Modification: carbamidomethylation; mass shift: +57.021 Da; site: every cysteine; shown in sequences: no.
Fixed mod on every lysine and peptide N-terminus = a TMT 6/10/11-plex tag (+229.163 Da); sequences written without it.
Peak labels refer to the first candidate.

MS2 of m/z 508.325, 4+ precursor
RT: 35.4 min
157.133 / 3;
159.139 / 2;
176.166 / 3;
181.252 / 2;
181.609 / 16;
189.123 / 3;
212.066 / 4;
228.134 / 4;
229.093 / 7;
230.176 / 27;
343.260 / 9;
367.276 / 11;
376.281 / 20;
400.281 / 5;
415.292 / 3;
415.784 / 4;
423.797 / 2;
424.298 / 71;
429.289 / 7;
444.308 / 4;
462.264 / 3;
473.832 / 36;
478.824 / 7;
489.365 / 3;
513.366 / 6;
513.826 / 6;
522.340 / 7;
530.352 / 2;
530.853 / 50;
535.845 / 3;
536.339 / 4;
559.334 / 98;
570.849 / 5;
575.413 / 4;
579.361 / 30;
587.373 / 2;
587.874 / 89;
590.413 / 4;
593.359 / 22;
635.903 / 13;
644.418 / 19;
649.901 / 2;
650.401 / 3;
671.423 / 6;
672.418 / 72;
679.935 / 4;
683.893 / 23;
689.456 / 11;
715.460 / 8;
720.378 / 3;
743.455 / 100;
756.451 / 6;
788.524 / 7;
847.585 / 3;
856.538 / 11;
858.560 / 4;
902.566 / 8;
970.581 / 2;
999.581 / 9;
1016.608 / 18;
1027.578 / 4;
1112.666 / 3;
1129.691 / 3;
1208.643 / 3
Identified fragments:
| m/z | ion |
|---|---|
| 376.281 | y1 +K |
| 367.276 | y2^2 +K |
| 847.585 | y3 +N |
| 424.298 | y3^2 |
| 473.832 | y4^2 +V |
| 530.853 | y5^2 +N |
| 587.874 | y6^2 +N |
| 644.418 | y7^2 +I |
| 679.935 | y8^2 +A |
| 343.260 | b1 +L |
| 444.308 | b2 +T |
| 559.334 | b3 +D |
| 672.418 | b4 +L |
| 743.455 | b5 +A |
| 856.538 | b6 +I |
| 970.581 | b7 +N |
| 415.784 | y3-17^2 |
| 522.340 | y5-17^2 |
| 579.361 | y6-17^2 |
| 635.903 | y7-17^2 |
| 671.423 | y8-17^2 |
| 715.460 | a5 |
Possible peptides: {"LTDLAINNVNKK": "50%", "LTDLALNNVNKK": "50%"}
The sequence fits with Ile and with Leu.
Neutral mass: 2029.271 Da

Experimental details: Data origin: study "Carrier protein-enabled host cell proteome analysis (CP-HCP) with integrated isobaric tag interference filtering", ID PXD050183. The sample comes from Escherichia coli. Experimental condition: strain: DH5-alpha; material: cell lysate digest; medium: LB broth. The protease used was trypsin. Instrument = Orbitrap Fusion; fragmentation = HCD.